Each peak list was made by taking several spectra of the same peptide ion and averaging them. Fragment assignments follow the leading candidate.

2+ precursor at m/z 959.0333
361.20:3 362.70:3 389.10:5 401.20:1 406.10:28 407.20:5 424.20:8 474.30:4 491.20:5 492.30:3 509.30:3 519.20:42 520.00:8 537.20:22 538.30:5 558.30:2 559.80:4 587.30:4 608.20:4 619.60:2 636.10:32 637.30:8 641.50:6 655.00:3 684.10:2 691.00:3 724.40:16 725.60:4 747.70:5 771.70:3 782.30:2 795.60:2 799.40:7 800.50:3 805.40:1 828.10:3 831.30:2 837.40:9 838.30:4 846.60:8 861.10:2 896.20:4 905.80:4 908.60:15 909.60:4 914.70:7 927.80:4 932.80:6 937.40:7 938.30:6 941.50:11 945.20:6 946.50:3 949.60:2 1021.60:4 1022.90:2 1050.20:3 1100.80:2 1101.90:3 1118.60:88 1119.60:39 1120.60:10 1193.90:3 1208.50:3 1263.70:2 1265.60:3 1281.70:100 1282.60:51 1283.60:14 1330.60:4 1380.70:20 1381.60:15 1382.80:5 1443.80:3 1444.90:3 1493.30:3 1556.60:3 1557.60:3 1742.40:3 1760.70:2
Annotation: {"y3": 361.20, "y4": 474.30, "y5": 587.30, "y6": 724.40, "y7": 837.40, "y8": 908.60, "y9": 1021.60, "y10": 1118.60, "y10 2+": 559.80, "y11": 1281.70, "y11 2+": 641.50, "y12": 1380.70, "y12 2+": 691.00, "y15 2+": 846.60, "b4": 424.20, "b5": 537.20, "b6": 636.10, "b7": 799.40, "b12": 1330.60, "b13": 1443.80, "y11-H2O": 1263.70, "b4-H2O": 406.10, "b5-H2O": 519.20, "b7-NH3": 782.30, "a5": 509.30, "a6": 608.20, "b5 13C": 538.30, "y6 13C": 725.60, "b7 13C": 800.50, "y7 13C": 838.30, "y8 13C": 909.60, "y10 13C": 1119.60, "y11 13C": 1282.60, "y12 13C": 1381.60, "b13 13C": 1444.90}
Proposed sequence: Q(pyro)NPTLVYPIAIHLLGER (confidence 99%)
Explained intensity: 75%; Species: Schizosaccharomyces pombe

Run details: The origin of the sample is Schizosaccharomyces pombe. Fragment ions were generated by CID. Expect fragment mass errors of up to 0.5 m/z.